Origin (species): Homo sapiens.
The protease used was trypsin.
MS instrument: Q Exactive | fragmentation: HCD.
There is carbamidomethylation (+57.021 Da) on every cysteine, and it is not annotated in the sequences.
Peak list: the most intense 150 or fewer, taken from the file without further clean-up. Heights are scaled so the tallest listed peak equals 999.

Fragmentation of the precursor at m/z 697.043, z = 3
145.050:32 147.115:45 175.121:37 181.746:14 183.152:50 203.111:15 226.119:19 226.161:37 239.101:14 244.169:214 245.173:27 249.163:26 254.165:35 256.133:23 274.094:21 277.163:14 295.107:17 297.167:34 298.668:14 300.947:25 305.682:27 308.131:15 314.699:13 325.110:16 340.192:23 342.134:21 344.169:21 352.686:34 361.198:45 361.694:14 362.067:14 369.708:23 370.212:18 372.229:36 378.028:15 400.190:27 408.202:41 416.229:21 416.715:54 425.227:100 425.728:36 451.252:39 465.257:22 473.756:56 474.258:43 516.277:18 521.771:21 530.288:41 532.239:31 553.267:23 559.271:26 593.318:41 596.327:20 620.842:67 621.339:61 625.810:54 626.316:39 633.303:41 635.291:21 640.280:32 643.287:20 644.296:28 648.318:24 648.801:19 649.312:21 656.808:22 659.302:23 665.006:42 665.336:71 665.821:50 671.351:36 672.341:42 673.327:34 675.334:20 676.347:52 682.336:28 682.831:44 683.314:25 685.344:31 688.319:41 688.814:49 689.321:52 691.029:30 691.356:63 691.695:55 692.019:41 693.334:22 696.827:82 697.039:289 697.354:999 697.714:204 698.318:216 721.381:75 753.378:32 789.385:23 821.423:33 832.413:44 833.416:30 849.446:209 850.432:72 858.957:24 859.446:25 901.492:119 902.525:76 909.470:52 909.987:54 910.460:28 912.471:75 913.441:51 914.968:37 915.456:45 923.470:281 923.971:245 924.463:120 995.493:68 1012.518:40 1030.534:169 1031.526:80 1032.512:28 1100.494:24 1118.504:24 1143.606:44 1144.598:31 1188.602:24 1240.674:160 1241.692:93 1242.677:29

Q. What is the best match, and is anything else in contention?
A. RPPNQQQPIEGTDRVEPK
Est. probability: 99%

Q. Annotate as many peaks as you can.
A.
- 147.115: y1
- 244.169: y2
- 245.173: y2 isotope
- 254.165: b2
- 297.167: b5++
- 314.699: y5++
- 340.192: internal PIE
- 352.686: b6-NH3++
- 361.198: b6++
- 416.229: b7-H2O++
- 416.715: b7-NH3++
- 425.227: b7++
- 425.728: b7++ isotope
- 451.252: y8++
- 465.257: b4
- 473.756: b8++
- 474.258: b8++ isotope
- 521.771: b9-NH3++
- 530.288: b9++
- 593.318: b5
- 620.842: y11++
- 621.339: y11++ isotope
- 665.336: b12-NH3++
- 676.347: y12-NH3++
- 691.029: parent-H2O+++
- 691.356: parent-NH3+++
- 691.695: parent-NH3+++ isotope
- 697.039: parent+++
- 721.381: b6
- 832.413: b7-NH3
- 833.416: b7-NH3 isotope
- 849.446: b7
- 850.432: b15-NH3++
- 858.957: b15++
- 901.492: y8
- 909.470: y16-H2O++
- 914.968: b16-NH3++
- 923.470: b16++
- 923.971: b16++ isotope
- 1012.518: y9-H2O
- 1030.534: y9
- 1143.606: y10
- 1240.674: y11